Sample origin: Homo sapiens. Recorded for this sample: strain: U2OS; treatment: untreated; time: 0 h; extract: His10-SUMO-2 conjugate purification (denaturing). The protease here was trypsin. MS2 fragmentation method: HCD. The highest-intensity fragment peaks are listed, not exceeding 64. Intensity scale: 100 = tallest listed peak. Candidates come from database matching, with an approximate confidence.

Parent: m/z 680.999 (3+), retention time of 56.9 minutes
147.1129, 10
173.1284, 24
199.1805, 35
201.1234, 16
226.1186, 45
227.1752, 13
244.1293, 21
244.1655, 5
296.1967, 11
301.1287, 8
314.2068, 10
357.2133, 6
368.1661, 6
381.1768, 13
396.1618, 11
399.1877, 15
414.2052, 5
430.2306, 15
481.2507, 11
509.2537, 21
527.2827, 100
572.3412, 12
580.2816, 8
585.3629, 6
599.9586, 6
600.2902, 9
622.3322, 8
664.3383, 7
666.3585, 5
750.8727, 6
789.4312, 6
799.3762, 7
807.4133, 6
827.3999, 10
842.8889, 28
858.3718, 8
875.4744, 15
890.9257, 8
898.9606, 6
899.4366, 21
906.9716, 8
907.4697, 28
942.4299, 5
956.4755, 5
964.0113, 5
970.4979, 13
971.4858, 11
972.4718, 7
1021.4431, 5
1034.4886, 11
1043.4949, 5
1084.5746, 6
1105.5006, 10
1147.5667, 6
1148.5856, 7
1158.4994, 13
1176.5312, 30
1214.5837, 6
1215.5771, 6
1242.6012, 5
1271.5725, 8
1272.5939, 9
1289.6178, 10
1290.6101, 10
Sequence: (+43.01)-SLLSGNHIAYDYHPPADK - 99%
Backbone bonds with an ion: 12 of 17
Organism: Homo sapiens
Measured neutral mass: 2039.975 Da
Fragment ions: 147.1129 y1 +K | 430.2306 y4 +PAD | 527.2827 y5 +P | 664.3383 y6 +H | 827.3999 y7 +Y | 414.2052 y7²⁺ | 942.4299 y8 +D | 1105.5006 y9 +Y | 1176.5312 y10 +A | 1289.6178 y11 +I | 799.3762 y14²⁺ +GNH | 842.8889 y15²⁺ +S | 899.4366 y16²⁺ +L | 599.9586 y16³⁺ | 244.1293 b2 +(+43.01)-SL | 357.2133 b3 +L | 1214.5837 b11 | 1272.5939 y11-NH3 | 890.9257 y16-NH3²⁺ | 226.1186 b2-H2O | 173.1284 internal LS-CO | 199.1805 internal LL-CO | 201.1234 internal LS | 227.1752 internal LL | 296.1967 internal LLS-H2O | 301.1287 internal YH | 314.2068 internal LLS | 381.1768 internal PPAD | 396.1618 internal SGNH | 600.2902 y16³⁺ iso1 | 1215.5771 b11 iso1 | 1290.6101 y11 iso1